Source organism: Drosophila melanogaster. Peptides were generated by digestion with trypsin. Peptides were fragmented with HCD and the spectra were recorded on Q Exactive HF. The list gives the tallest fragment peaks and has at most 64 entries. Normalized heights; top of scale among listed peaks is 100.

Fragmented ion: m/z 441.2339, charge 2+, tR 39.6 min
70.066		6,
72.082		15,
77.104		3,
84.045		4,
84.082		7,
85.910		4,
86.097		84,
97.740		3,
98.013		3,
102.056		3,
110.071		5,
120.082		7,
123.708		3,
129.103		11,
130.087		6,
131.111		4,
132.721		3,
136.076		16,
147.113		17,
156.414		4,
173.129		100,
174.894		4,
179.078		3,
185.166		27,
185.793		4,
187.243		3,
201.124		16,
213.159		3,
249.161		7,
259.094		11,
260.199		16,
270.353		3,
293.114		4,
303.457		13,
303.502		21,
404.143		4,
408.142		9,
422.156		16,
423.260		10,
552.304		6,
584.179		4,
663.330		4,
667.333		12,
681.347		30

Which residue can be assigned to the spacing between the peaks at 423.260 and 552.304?
It works out to 129.044, which fits glutamate (E) (residue mass 129.043).

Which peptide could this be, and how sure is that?
SLEEYIK
Estimated probability: 99%

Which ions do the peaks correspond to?
147.11 y1, 260.20 y2, 423.26 y3, 552.30 y4, 681.35 y5, 201.12 b2, 129.10 y1-H2O, 130.09 y1-NH3, 663.33 y5-H2O, 173.13 a2, 259.09 internal EE, 293.11 internal EY, 404.14 internal EEY-H2O, 422.16 internal EEY, 84.05 imm. E-H2O, 84.08 imm. K-NH3, 86.10 imm. L/I, 102.06 imm. E, 136.08 imm. Y

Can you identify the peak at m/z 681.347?
m/z 681.347 is assigned as y5, that is, the last 5 residues (EEYIK), charge 1+.

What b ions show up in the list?
b2.